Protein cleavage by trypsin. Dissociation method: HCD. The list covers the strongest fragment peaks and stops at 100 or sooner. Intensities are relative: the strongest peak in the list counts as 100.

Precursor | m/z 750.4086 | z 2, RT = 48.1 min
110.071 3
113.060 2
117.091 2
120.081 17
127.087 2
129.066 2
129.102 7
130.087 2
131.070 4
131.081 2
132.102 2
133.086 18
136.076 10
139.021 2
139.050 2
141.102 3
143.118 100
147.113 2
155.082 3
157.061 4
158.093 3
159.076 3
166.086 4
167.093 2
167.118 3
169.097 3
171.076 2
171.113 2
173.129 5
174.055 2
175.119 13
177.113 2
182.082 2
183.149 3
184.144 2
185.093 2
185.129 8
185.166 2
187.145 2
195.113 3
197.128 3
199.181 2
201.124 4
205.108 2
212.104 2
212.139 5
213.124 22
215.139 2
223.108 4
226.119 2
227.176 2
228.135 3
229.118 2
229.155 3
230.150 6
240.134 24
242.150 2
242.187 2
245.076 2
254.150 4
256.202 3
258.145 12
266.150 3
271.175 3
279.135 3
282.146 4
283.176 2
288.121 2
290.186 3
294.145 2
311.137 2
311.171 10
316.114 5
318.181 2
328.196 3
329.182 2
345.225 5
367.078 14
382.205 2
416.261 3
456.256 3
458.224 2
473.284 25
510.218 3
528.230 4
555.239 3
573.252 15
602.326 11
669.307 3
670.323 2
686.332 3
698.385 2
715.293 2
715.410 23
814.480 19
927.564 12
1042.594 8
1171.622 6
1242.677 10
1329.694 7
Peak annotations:
m/z 175.119: y1
m/z 345.225: y3
m/z 416.261: y4
m/z 473.284: y5
m/z 602.326: y6
m/z 715.410: y7
m/z 814.480: y8
m/z 927.564: y9
m/z 1042.594: y10
m/z 1171.622: y11
m/z 1242.677: y12
m/z 1329.694: y13
m/z 171.113: b1
m/z 258.145: b2
m/z 329.182: b3
m/z 458.224: b4
m/z 573.252: b5
m/z 686.332: b6
m/z 158.093: y1-NH3
m/z 271.175: y2-NH3
m/z 328.196: y3-NH3
m/z 456.256: y5-NH3
m/z 698.385: y7-NH3
m/z 240.134: b2-H2O
m/z 311.171: b3-H2O
m/z 555.239: b5-H2O
m/z 143.118: a1
m/z 230.150: a2
m/z 129.066: internal GA
m/z 131.081: internal SA-CO
m/z 159.076: internal SA
m/z 201.124: internal DL-CO
m/z 229.118: internal DL
m/z 242.150: internal AGL
m/z 245.076: internal ED
m/z 288.121: internal SAE
m/z 316.114: internal AED
Shortlist:
- [+57.0215]-LSAEDLVLEGAGLR	0.85
Modifications: carbamidomethylation on the N-terminus
Formula: C64H110N18O23
Mass error: +2.3 ppm
Share of listed intensity explained: 60%
Backbone bonds with an ion: 12 of 13
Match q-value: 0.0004
Observed mass: 1498.803 Da